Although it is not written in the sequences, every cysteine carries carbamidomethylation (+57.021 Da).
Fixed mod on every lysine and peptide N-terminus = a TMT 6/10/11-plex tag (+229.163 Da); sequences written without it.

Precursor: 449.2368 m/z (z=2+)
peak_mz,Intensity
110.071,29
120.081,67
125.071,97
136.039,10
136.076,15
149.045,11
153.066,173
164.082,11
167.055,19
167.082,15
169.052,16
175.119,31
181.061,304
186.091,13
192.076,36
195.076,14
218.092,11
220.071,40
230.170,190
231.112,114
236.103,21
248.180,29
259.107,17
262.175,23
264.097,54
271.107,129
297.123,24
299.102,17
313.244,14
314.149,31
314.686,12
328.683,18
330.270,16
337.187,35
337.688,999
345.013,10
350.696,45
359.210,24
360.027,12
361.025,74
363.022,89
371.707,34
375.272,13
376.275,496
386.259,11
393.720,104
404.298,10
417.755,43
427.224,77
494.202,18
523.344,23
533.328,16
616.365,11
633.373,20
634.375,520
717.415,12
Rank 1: VGFTGGM 70%; or anything else 30%
Annotation: 264.097 = y3; 386.259 = b2; 533.328 = b3; 634.375 = b4; 494.202 = y5-H2O; 616.365 = b4-H2O; 120.081 = imm. F; 230.170 = whole tag

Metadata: The sample under study is from Oceanidesulfovibrio marinus. Sample details: run type: fraction series; strain: CS1; material: cells. The protease here was trypsin. Acquired on Q Exactive Plus with HCD.